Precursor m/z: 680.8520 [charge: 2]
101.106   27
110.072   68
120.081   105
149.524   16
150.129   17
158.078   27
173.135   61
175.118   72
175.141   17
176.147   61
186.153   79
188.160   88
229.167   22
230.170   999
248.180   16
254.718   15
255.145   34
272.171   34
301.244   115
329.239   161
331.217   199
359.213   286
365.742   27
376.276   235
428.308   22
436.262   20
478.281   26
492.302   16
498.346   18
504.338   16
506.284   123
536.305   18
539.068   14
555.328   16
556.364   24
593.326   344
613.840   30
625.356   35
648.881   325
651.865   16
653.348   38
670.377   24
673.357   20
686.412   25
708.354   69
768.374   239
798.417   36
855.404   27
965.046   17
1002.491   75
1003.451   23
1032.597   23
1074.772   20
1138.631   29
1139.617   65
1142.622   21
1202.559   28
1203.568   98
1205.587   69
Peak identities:
376.276	y1
536.305	y2
593.326	y3
708.354	y4
1002.491	y6
359.213	b1
506.284	b2
653.348	b3
768.374	b4
331.217	a1
478.281	a2
625.356	a3
120.081	imm. F
230.170	intact tag
Top hit: [+229.1629]-EFFDGC[+57.0215]K[+229.1629] (firm, 99%)
Elemental formula: C56[13C]8H95N11[15N]2O17S
Theoretical neutral mass: 1359.6899 Da
Share of listed intensity explained: 58%
Cleavages seen: 6 of 6
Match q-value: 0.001
From protein: DCN1-like protein 3 (DCUN1D3, Q8IWE4)
Residues: 146-152
Protein's organism: Homo sapiens
Observed mass: 1359.689 Da
Order not shown by the fragments: none

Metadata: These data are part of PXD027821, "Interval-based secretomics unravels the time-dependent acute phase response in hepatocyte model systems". Sample source (organism): Homo sapiens. Sample details: material: secretome (cell culture supernatant). Enzyme: trypsin. For these measurements the instrument was Q Exactive.